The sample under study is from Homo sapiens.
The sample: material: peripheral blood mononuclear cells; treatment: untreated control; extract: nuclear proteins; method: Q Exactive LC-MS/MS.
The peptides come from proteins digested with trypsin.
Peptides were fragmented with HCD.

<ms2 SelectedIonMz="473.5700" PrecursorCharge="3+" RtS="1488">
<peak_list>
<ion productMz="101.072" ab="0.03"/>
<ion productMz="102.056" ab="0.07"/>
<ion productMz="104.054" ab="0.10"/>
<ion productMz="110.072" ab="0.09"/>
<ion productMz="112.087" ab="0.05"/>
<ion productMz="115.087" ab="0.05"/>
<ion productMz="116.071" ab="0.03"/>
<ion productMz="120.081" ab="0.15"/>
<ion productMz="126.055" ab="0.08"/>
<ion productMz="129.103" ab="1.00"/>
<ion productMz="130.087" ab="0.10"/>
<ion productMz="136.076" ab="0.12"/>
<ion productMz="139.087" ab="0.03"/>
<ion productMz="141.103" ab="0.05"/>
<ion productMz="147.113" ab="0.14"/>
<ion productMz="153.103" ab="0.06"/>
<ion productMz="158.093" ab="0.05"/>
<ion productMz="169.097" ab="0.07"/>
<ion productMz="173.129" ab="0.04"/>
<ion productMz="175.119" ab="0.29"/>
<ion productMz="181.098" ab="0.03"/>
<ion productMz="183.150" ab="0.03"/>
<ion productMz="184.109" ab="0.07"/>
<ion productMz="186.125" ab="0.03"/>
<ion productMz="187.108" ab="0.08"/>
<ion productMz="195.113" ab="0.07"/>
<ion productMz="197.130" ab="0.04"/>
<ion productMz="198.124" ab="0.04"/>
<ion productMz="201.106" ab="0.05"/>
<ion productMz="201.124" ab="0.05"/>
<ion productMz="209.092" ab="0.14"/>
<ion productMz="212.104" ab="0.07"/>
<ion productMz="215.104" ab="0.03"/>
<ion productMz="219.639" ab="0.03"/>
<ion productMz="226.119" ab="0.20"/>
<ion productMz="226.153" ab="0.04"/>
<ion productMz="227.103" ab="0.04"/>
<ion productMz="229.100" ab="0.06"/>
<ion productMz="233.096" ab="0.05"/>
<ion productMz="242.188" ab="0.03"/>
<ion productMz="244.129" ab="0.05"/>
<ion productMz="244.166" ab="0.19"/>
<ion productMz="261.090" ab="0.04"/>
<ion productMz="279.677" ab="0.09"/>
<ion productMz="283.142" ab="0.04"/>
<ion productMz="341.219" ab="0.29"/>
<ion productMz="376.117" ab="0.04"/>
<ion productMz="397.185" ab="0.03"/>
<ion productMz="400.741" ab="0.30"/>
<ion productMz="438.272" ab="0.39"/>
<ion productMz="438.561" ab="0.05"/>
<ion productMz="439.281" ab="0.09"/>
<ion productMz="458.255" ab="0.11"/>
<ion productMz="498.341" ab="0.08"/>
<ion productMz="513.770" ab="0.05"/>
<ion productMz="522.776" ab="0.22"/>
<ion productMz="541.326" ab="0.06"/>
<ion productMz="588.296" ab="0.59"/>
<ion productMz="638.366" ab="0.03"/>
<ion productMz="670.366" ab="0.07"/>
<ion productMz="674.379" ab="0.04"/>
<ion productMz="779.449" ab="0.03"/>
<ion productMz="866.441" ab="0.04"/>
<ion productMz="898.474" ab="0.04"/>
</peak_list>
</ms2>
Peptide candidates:
1. DKMEDIERQVR 90%
Mods: none | Molecular formula: C57H99N19O21S | Share of listed intensity explained: 36% | Backbone bonds with an ion: 6 of 10 | From protein: Structural maintenance of chromosomes protein 3 (SMC3, Q9UQE7) | Neutral mass: 1417.688 Da | Residues whose order the peaks leave open: D1-K2, I6-E7, R8-V10
Fragment matches: Imm-Q = 101.072, Imm-E = 102.056, Imm-M = 104.054, Imm-R-17 = 112.087, y1-17 = 158.093, y1 = 175.119, b2-18 = 226.119, b2-17 = 227.103, b2 = 244.129, y4^2 = 279.677, int MED = 376.117, y6^2 = 400.741, y7^2 = 458.255, y8-18^2 = 513.770, y8^2 = 522.776, y4-17 = 541.326, y9^2 = 588.296, y5-17 = 670.366, y7-17 = 898.474